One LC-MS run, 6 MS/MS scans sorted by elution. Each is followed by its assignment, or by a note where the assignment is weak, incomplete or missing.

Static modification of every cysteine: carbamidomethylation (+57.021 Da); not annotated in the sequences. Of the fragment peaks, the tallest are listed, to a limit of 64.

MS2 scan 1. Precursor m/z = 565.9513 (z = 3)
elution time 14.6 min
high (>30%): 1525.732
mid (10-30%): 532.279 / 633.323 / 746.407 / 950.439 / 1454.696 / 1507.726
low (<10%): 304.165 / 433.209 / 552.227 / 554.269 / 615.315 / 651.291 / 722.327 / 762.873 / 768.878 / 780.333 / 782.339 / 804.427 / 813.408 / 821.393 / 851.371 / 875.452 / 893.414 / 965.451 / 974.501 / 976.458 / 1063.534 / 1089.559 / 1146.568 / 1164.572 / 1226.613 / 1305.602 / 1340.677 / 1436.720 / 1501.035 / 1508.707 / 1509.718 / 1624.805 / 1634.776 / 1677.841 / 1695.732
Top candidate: AVANNHN(deam)VELTVEER
Conf.: 95%
Identified fragments:
y13: 1525.732
y5: 633.323
y12: 1454.696
b9: 950.439
y4: 532.279
y6: 746.407
y13-H2O: 1507.726
y3: 433.209
y7: 875.452
y14: 1624.805
y11: 1340.677
b8: 821.393
b10: 1063.534
b11-H2O: 1146.568
y10: 1226.613
y9: 1089.559
y2: 304.165
b11: 1164.572
b7: 722.327
y13-NH3: 1508.707
y5-H2O: 615.315

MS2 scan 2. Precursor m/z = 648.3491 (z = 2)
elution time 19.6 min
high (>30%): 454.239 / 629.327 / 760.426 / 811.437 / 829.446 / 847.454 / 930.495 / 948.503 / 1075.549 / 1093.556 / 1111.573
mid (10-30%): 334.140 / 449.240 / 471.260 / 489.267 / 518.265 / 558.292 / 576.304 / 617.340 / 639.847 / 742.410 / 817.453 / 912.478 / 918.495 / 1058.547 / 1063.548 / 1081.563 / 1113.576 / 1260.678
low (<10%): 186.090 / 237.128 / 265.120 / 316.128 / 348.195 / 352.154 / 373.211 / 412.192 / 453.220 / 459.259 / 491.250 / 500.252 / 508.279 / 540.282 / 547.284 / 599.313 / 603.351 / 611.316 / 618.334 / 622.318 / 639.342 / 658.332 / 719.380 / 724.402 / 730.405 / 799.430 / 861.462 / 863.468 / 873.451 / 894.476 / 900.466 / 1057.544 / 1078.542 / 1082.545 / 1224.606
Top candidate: AIYTSLASSSS(-h2o)VK
Conf.: 30%
Alternatives: AIYTSLASSS(-h2o)SVK [20%]; AIYTSLASS(-h2o)SSVK [15%]
Identified fragments under the best match:
y9-H2O: 829.446
y10-H2O: 930.495
y9: 847.454
y11-H2O: 1093.556
y10: 948.503
y7-H2O: 629.327
y8: 760.426
y11: 1111.573
y6: 576.304
y6-H2O: 558.292
y8-H2O: 742.410
b4: 449.240
y5-H2O: 471.260
p-NH3 2+: 639.847
b5-H2O: 518.265
int(YTS-H2O): 334.140
y5: 489.267
p-H2O 2+: 639.342
b3: 348.195
y11-H2O 2+: 547.284
int(YT): 265.120
int(YTS): 352.154
int(TSLA): 373.211
b9: 894.476

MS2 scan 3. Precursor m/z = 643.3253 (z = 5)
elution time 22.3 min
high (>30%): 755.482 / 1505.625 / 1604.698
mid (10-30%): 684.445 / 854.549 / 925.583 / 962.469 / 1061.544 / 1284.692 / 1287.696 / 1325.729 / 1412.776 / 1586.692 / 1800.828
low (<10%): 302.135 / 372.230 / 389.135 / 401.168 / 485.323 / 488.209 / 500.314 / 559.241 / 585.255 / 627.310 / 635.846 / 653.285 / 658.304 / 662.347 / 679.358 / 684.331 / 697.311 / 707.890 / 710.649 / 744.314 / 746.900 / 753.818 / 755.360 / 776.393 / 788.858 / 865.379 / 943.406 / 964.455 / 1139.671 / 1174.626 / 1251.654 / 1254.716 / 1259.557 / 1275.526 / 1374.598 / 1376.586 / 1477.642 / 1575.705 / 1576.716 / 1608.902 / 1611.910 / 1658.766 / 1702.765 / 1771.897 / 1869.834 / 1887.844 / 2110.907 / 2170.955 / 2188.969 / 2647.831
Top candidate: TESQHADAQ(deam)AQHAEVPVSADDVAVAAIKPQK
Conf.: 35%
Alternatives: TESQ(deam)HADAQAQHAEVPVSADDVAVAAIKPQK [30%]; TESQHADAQAQ(deam)HAEVPVSADDVAVAAIKPQK [30%]
Identified fragments under the best match:
b15: 1604.698
b14: 1505.625
y7: 755.482
y14: 1412.776
b15-H2O: 1586.692
y13: 1325.729
y6: 684.445
y9: 925.583
b17: 1800.828
y8: 854.549
y16: 1608.902
y3: 372.230
b13: 1376.586
b21: 2188.969
a14: 1477.642
b18-H2O: 1869.834
int(PVSADD): 585.255
b12 2+: 653.285
y11: 1139.671
y12: 1254.716
b14-H2O 2+: 744.314
b18: 1887.844
int(ADDV): 401.168
y4: 500.314
b21-H2O: 2170.955

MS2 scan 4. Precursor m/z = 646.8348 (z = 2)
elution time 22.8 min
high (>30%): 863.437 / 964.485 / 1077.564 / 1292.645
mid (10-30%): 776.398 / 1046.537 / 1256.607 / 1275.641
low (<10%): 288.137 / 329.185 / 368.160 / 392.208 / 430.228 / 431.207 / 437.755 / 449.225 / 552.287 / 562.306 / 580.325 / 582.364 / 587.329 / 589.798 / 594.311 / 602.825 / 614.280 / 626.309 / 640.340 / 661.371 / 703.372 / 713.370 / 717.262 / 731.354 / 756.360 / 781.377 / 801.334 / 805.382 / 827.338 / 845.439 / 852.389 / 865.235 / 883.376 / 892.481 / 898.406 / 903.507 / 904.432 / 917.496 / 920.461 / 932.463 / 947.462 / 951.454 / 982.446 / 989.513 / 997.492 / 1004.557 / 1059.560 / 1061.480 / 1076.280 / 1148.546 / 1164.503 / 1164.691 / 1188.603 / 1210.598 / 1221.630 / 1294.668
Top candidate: SQITSDVIGNMK
Conf.: 99%
Identified fragments:
y9: 964.485
y10: 1077.564
y8: 863.437
y7: 776.398
y4: 449.225
b4: 430.228
y5: 562.306
y4-H2O: 431.207
b6-H2O: 614.280
b3: 329.185
y10-H2O: 1059.560
b7: 731.354
y6: 661.371
y9-NH3: 947.462
y11-H2O 2+: 594.311
y11-NH3: 1188.603
b10-H2O: 997.492
y8-H2O: 845.439

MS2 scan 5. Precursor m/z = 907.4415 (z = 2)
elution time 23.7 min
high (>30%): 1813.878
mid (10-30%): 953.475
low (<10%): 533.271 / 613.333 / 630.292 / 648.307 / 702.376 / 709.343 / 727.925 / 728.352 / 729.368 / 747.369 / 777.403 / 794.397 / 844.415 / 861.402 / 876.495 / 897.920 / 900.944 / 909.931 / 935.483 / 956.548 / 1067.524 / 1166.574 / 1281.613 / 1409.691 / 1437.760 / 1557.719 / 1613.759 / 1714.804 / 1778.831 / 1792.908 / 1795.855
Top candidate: VTGFQDVNPQDEH(ox)ALK
Conf.: 70%
Identified fragments:
p: 1813.878
y8: 953.475
y9: 1067.524
b8: 861.402
y15: 1714.804
b6: 648.307
b7: 747.369
y11: 1281.613
y12: 1409.691
y10: 1166.574
y14: 1613.759
b5: 533.271
b7-H2O: 729.368
b6-H2O: 630.292
y5: 613.333
y6: 728.352

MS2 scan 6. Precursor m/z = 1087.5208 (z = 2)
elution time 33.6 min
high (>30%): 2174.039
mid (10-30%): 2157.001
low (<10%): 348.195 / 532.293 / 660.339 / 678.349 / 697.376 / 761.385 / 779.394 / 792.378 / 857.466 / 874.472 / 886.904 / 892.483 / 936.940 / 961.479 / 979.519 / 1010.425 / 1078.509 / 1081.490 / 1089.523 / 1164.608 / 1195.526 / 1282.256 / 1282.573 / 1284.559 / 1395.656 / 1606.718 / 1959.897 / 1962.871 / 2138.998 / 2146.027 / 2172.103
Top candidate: TISTFQTISNAW(diox)DESLGGSK
Conf.: 40%
Identified fragments:
p: 2174.039
y18: 1959.897
y12: 1282.573
y11: 1195.526
b8-H2O: 874.472
b7: 779.394
b6: 678.349
y10: 1081.490
b7-H2O: 761.385
b8: 892.483
y15-H2O: 1606.718
y8: 792.378
y17 2+: 936.940
b6-H2O: 660.339
b9: 979.519
y13: 1395.656
p-H2O 2+: 1078.509
y4: 348.195
b11: 1164.608

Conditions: The sample analysed here came from Phytophthora nicotianae. Flagella and cell bodies separated, membrane proteins enriched (Mem-PER kit), SDS-PAGE gel bands trypsin-digested, C18 desalted; nanoElute C18 Aurora column, timsTOF Pro, positive DDA-PASEF, PEAKS label-free quantification. Conditions of this sample: material: zoospore flagella membrane fraction; time: zoospore stage; medium: V8 liquid medium, then 2% water agar for 7 days, zoospores released in water; extract: membrane-enriched (Mem-PER), SDS-PAGE gel band in-gel tryptic digest. Digest: trypsin. Instrument: timsTOF Pro.